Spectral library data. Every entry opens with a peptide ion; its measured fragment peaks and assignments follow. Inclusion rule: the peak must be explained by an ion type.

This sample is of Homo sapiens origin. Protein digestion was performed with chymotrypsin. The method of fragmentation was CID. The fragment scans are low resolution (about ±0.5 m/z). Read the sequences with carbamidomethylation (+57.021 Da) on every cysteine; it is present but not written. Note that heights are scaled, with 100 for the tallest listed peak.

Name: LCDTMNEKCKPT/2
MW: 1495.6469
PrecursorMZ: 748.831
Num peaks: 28
217.18 11 y2
274.14 10 b2
345.22 6 y3
389.11 13 b3
505.24 12 y4
554.81 26 y9^2
612.30 19 y10^2
633.37 21 y5
640.96 44 b10^2
683.43 6 y11-H2O^2
689.33 17 b11^2
692.48 21 y11^2
740.01 63 parent-H2O^2
847.39 8 b7-NH3
864.31 7 b7
876.44 22 y7
877.44 6 y7 M+1
992.43 14 b8
1007.51 23 y8
1108.53 20 y9
1109.52 6 y9 M+1
1152.51 21 b9
1153.48 7 b9 M+1
1223.64 23 y10
1262.60 6 b10-H2O
1263.48 7 b10-NH3
1280.59 100 b10
1281.57 24 b10 M+1
Assignment confidence: very strong, 99%

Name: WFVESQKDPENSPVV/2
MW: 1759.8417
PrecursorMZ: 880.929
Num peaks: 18
314.19 26 y3
741.36 100 y7
742.34 52 y7 M+1
777.34 49 b6
856.41 52 y8
872.23 99 parent-H2O^2
905.43 33 b7
984.49 56 y9
985.51 32 y9 M+1
1020.47 91 b8
1021.46 72 b8 M+1
1112.51 27 y10
1199.59 40 y11
1328.63 23 y12
1329.59 24 y12 M+1
1360.59 39 b11
1361.58 39 b11 M+1
1447.64 62 b12
Assignment confidence: very strong, 99%

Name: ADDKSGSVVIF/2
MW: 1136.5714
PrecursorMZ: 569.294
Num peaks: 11
279.15 18 y2
430.26 36 b4
486.89 100 b10^2
557.24 7 b6-NH3
560.04 53 parent-H2O^2
661.34 10 b7
760.31 15 b8
761.28 8 b8 M+1
859.40 79 b9
860.32 14 b9 M+1
972.48 29 b10
Assignment confidence: very strong, 99%